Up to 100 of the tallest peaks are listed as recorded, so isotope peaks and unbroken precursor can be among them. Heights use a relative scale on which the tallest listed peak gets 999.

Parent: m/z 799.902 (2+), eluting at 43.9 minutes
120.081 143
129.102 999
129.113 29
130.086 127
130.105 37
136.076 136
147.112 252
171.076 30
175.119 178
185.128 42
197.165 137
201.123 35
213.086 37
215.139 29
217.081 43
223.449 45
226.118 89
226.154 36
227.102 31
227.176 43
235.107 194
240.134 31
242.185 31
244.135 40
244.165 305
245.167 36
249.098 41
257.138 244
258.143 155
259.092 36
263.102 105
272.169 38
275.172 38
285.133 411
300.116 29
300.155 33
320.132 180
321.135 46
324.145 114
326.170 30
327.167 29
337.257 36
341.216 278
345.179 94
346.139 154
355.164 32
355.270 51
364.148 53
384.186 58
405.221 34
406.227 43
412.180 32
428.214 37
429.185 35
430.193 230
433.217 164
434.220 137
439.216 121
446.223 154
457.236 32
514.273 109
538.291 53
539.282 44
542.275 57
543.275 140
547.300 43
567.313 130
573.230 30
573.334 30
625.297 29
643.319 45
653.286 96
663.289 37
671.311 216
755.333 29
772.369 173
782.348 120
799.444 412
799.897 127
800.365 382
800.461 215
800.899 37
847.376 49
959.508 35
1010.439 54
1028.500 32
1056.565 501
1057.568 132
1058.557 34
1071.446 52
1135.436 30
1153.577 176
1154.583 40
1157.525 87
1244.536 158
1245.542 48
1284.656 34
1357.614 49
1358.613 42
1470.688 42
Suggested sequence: KLLSFYEQQEGEK
Match confidence: 0.90
PTMs: none
Formula: C72H111N17O24
Theoretical neutral mass: 1597.7988 Da
Backbone bonds with an ion: 7 of 12
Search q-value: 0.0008
From protein: General transcription and DNA repair factor IIH helicase subunit XPD (Ercc2, O08811)
Location: 89-101
Neutral mass: 1597.789 Da
Matched peaks: 147.112 y1 +K; 847.376 y7; 1010.439 y8 +Y; 1157.525 y9 +F; 1244.536 y10 +S; 1357.614 y11 +L; 1470.688 y12 +L; 242.185 b2 +KL; 355.270 b3 +L; 129.102 y1-H2O; 130.086 y1-NH3; 258.143 y2-H2O; 337.257 b3-H2O; 625.297 b10-NH3^2+; 120.081 immonium F; 136.076 immonium Y; 130.105 y1-H2O isotope; 1245.542 y10 isotope; 1358.613 y11 isotope

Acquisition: Derived from Mus musculus. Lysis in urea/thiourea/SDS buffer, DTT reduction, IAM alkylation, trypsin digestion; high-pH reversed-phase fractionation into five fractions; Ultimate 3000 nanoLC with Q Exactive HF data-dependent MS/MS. Sample details: material: male germ cells; fraction: fraction 1. The enzyme used for digestion was trypsin. The instrument was Q Exactive HF, and the fragmentation method was HCD.